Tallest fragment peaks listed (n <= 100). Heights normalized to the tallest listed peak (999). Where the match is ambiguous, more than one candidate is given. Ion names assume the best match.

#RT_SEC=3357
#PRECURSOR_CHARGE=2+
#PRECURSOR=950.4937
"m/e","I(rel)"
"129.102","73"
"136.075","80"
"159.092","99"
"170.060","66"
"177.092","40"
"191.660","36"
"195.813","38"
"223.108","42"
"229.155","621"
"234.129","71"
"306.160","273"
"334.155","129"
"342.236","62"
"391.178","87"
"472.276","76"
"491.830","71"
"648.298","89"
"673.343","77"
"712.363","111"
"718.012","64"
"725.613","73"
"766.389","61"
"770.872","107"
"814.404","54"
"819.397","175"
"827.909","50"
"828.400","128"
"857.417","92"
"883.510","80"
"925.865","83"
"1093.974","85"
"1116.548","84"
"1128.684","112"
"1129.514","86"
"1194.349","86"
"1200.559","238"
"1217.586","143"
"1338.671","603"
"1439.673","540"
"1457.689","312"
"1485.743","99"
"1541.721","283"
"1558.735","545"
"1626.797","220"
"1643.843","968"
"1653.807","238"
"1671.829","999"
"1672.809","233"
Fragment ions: 229.16: y2, 342.24: y3, 334.16: b2, 391.18: b3, 857.42: b6, 1129.51: b9, 1200.56: b10, 1457.69: b12, 1558.74: b13, 1671.83: b14, 1439.67: b12-H2O, 1541.72: b13-NH3, 770.87: b13-H2O²⁺, 1653.81: b14-H2O, 827.91: b14-NH3²⁺, 306.16: a2, 1643.84: a14, 472.28: internal KETI, 136.08: Imm-Y, 159.09: Imm-W
Proposed sequence: WFGFYRSGQAKETIPL (confident, 99%)
Modifications: none | Bonds covered: 8 of 15 | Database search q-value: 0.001 | From protein: Palmitoyl-protein thioesterase 1 (PPT1, P50897) | Protein positions: 243-258 | Taxon: Homo sapiens | Precursor neutral mass: 1898.973 Da | Order not fixed by the main ion series: W1-F2, F4-R6, S7-Q9, K11-E12, P15-L16

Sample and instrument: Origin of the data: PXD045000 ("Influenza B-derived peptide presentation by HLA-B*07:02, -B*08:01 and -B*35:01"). Source organism: Homo sapiens. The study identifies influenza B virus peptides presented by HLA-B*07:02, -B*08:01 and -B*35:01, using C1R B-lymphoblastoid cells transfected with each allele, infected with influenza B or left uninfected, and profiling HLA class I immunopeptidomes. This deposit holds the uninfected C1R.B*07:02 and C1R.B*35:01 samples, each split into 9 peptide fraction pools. Sample conditions: strain: C1R.B*07:02; material: B-lymphoblastoid cells; genotype: transfected with HLA-B*07:02; treatment: uninfected; extract: HLA class I peptides immunopurified with W6/32 antibody; fraction: pool 6. The samples were not digested with a protease. Source instrument: Q Exactive.